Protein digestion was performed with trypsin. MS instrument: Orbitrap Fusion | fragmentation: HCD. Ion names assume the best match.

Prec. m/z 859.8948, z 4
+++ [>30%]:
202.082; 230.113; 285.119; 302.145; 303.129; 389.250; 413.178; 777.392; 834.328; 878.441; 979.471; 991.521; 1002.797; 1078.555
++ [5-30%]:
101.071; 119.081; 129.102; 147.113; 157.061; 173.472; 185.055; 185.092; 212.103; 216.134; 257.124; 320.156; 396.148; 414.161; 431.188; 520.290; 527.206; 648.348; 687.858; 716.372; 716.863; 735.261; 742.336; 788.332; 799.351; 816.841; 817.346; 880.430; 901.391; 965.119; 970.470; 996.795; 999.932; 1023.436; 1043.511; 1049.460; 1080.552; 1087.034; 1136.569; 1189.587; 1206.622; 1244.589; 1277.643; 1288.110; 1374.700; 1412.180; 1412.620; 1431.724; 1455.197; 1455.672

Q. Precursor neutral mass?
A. 3435.550 Da, found by subtracting 1.00728 from the m/z and multiplying the difference by 4.

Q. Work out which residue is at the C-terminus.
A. K (lysine).

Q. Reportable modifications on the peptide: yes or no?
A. Yes. What should be reported: carbamidomethylation on C8 and a diglycine remnant of ubiquitin on K31.

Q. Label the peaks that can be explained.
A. 147.11: y1; 389.25: y2; 520.29: y3; 648.35: y4; 777.39: y5; 878.44: y6; 991.52: y7; 1078.56: y8; 1206.62: y9; 1277.64: y10; 1374.70: y11; 687.86: y11(2+); 1431.72: y12; 716.37: y12(2+); 979.47: y18(2+); 1043.51: y19(2+); 1087.03: y20(2+); 1136.57: y21(2+); 1244.59: y23(2+); 1288.11: y24(2+); 1002.80: y28(3+); 202.08: b2; 303.13: b3; 431.19: b4; 129.10: y1-H2O; 1189.59: y9-NH3; 970.47: y18-H2O(2+); 185.06: b2-NH3; 285.12: b3-H2O; 413.18: b4-H2O; 414.16: b4-NH3; 901.39: b18-H2O(2+); 185.09: internal-PS; 212.10: internal-TQ-H2O; 216.13: internal-SK; 230.11: internal-TQ; 527.21: internal-PDGAGE; 101.07: immonium Q

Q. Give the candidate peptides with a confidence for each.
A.
#1 SNTQPSSC[Carbamidomethyl]SSEVSKPDGAGEGPAQSLTEQMK[GG]K: 99%

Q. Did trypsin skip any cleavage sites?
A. There are none.

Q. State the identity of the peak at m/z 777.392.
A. Peak m/z 777.392 -> y5: the last 5 residues (EQMKK), charge 1+.

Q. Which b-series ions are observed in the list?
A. b2, b3 and b4.

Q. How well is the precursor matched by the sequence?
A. Error in ppm: -0.5 (calculated m/z 859.8952).